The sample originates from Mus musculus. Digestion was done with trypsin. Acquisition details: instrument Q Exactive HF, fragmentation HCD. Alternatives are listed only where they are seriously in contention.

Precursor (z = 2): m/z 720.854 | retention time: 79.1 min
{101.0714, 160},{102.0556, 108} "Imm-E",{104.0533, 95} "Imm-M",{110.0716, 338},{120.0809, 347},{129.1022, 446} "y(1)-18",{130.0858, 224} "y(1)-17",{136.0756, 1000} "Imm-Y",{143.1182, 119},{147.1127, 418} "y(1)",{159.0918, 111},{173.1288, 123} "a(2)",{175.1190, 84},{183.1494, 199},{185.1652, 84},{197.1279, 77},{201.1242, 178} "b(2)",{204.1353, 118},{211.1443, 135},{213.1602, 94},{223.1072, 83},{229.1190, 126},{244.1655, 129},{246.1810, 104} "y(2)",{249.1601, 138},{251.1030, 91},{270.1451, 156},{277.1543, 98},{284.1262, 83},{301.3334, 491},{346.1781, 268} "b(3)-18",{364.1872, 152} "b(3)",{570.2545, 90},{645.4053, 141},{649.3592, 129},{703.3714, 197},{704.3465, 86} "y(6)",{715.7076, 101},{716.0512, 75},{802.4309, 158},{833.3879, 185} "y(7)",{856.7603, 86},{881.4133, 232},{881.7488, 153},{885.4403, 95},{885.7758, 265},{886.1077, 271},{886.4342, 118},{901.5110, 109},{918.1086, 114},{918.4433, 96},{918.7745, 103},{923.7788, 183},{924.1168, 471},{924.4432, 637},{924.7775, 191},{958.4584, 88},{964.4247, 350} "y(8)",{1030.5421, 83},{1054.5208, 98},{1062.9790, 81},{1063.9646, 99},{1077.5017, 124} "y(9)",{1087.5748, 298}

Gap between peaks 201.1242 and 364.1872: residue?
A gap of 163.0630 fits tyrosine (Y), residue mass 163.0633.

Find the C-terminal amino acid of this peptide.
Lysine (K)

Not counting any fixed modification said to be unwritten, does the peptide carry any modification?
None.

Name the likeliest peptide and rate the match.
LSYLMEVDEDVK, highly likely

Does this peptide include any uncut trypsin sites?
None.

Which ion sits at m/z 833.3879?
Assignment for m/z 833.3879: y(7), i.e. the last 7 residues (EVDEDVK), charge 1+.

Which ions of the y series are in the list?
y1, y2, y6, y7, y8 and y9.

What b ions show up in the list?
b2 and b3.